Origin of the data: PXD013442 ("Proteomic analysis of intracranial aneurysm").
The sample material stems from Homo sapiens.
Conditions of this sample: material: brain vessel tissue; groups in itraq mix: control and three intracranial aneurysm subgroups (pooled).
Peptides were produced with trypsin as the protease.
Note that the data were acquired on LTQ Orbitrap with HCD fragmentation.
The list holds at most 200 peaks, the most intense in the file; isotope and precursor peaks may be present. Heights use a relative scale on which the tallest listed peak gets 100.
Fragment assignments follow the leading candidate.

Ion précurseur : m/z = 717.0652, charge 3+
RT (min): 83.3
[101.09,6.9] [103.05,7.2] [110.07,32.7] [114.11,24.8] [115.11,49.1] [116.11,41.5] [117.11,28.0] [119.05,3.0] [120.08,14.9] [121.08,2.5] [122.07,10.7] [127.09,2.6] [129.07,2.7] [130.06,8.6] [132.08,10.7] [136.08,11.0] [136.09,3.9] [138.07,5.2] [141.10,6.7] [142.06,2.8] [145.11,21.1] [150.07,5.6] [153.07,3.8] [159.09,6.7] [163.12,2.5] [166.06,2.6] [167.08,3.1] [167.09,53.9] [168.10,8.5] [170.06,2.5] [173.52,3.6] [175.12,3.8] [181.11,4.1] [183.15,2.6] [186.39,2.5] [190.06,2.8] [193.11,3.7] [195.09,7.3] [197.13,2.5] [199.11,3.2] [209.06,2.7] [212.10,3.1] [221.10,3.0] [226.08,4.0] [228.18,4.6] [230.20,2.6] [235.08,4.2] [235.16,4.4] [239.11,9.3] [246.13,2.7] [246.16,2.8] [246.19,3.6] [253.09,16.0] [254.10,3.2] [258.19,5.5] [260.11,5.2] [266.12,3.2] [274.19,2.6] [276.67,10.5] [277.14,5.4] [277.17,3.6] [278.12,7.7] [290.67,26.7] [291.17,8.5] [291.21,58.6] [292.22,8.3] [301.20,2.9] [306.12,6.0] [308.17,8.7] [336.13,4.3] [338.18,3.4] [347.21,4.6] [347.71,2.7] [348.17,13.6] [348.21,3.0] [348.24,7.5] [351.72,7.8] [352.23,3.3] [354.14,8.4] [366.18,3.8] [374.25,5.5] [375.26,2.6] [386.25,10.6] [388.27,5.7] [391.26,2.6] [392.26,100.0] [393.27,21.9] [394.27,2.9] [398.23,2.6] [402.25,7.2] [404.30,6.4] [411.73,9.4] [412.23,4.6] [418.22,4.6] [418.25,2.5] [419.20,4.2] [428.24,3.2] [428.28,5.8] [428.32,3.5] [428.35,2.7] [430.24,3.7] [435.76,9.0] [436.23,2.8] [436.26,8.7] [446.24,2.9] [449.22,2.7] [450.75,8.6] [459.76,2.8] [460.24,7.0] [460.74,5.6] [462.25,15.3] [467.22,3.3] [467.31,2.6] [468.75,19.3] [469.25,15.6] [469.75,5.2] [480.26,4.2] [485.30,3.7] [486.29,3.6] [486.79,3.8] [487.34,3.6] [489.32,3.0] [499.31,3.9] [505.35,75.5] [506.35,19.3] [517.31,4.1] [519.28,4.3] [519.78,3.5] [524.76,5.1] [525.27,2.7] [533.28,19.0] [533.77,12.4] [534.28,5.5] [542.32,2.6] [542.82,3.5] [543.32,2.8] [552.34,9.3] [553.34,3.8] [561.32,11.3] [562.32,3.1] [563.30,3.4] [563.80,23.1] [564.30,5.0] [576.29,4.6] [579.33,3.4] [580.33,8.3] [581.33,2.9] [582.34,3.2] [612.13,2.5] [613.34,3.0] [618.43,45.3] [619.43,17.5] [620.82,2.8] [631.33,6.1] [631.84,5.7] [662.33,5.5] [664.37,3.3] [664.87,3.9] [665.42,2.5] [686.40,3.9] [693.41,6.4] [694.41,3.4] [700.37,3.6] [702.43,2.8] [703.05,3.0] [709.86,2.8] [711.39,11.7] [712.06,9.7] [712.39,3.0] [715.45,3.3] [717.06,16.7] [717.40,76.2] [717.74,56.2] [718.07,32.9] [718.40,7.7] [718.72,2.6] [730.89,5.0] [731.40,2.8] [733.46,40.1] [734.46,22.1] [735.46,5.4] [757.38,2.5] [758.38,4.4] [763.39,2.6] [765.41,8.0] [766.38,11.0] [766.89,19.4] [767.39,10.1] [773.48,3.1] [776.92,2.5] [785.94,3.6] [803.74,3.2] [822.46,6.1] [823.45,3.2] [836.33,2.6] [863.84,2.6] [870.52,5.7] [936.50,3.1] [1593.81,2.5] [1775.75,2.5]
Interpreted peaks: 291.21 = y1 +K[iTRAQ4plex], 392.26 = y2 +T, 505.35 = y3 +I, 618.43 = y4 +I, 733.46 = y5 +D, 870.52 = y6 +H, 435.76 = y6++, 486.29 = y7++ +T, 542.82 = y8++ +L, 664.37 = y10++ +NE, 258.19 = b1 +[iTRAQ4plex]-L, 386.25 = b2 +Q, 580.33 = b3 +H[Carbamidomethyl], 290.67 = b3++, 693.41 = b4 +L, 347.21 = b4++, 822.46 = b5 +E, 411.73 = b5++, 936.50 = b6 +N, 468.75 = b6++, 533.28 = b7++ +E, 766.38 = b11++, 274.19 = y1-NH3, 374.25 = y2-H2O, 487.34 = y3-H2O, 715.45 = y5-H2O, 776.92 = y12-NH3++, 563.30 = b3-NH3, 459.76 = b6-H2O++, 460.24 = b6-NH3++, 524.76 = b7-NH3++, 631.33 = b9-H2O++, 757.38 = b11-H2O++, 230.20 = a1, 552.34 = a3, 665.42 = a4, 711.39 = parent-NH3+++, 717.06 = parent+++, 221.10 = TH-H2O internal, 239.11 = TH internal, 253.09 = HD internal, 308.17 = H[Carbamidomethyl]L internal, 336.13 = THD-H2O internal, 354.14 = THD internal, 366.18 = HDI internal, 436.23 = QH[Carbamidomethyl]L internal, 467.22 = LTHD internal, 110.07 = immonium H, 145.11 = intact tag, 114.11 = reporter, 115.11 = reporter, 116.11 = reporter, 117.11 = reporter, 254.10 = HD internal M+1, 291.17 = b3++ M+1, 292.22 = y1 M+1, 347.71 = b4++ M+1, 375.26 = y2-H2O M+1, 393.27 = y2 M+1, 394.27 = y2 M+2, 412.23 = b5++ M+1, 436.26 = y6++ M+1, 460.74 = b6-NH3++ M+1, 469.25 = b6++ M+1, 469.75 = b6++ M+2, 486.79 = y7++ M+1, 506.35 = y3 M+1, 525.27 = b7-NH3++ M+1, 533.77 = b7++ M+1, 534.28 = b7++ M+2, 553.34 = a3 M+1, 581.33 = b3 M+1, 619.43 = y4 M+1, 631.84 = b9-H2O++ M+1, 664.87 = y10++ M+1, 734.46 = y5 M+1, 735.46 = y5 M+2, 766.89 = b11++ M+1, 767.39 = b11++ M+2
What it could be:
1. [iTRAQ4plex]-LQH[Carbamidomethyl]LENELTHDIITK[iTRAQ4plex]	0.90
Elemental formula: C89[13C]6H157N25[15N]2O29
Theoretical neutral mass: 2148.1783 Da
Precursor mass error: -2.1 ppm
Intensity explained: 57%
Cleavages seen: 14 of 14
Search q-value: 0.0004
Protein match: Alpha-1-antitrypsin (SERPINA1, P01009)
Protein's organism: Homo sapiens
Precursor neutral mass: 2148.174 Da
Residues the ladder does not order: none